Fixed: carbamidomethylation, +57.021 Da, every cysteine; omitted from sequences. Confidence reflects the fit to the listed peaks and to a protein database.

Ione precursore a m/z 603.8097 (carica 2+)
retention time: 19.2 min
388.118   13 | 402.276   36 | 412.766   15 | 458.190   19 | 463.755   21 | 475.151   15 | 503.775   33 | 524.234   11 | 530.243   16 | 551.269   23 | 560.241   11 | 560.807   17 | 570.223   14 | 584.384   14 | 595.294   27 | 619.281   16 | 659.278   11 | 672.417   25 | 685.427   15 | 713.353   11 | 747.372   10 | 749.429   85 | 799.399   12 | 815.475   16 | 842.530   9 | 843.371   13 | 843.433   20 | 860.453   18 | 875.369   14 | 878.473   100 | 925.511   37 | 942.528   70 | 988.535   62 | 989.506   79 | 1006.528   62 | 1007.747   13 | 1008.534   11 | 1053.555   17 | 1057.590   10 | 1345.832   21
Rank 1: AEQEM(+15.99)SLAALK
Probability correct: 0.90
Mods: oxidation on M5
Matched intensity: 60%
Bonds covered: 4 of 10
Protein: mRNA-decapping enzyme 1A (Dcp1a, Q91YD3)
Position in protein: 27-37
Organism: Mus musculus
Observed mass: 1205.605 Da
Residues the ladder does not order: A1-E2, M5-L7, A8-K11
Matched peaks: 878.47 y8; 749.43 y7; 989.51 y9-NH3; 942.53 y9-CH4SO; 988.54 y9-H2O; 1006.53 y9; 402.28 y4; 503.78 y9^2; 595.29 prec-NH3^2; 458.19 b4; 860.45 y8-H2O; 685.43 y7-CH4SO; 584.38 y6-H2O

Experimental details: Taxonomy: Mus musculus. The sample: extract: SDS-PAGE lane, in-gel tryptic digest. Digestion of the proteins employed trypsin. Instrument for these spectra: timsTOF Pro.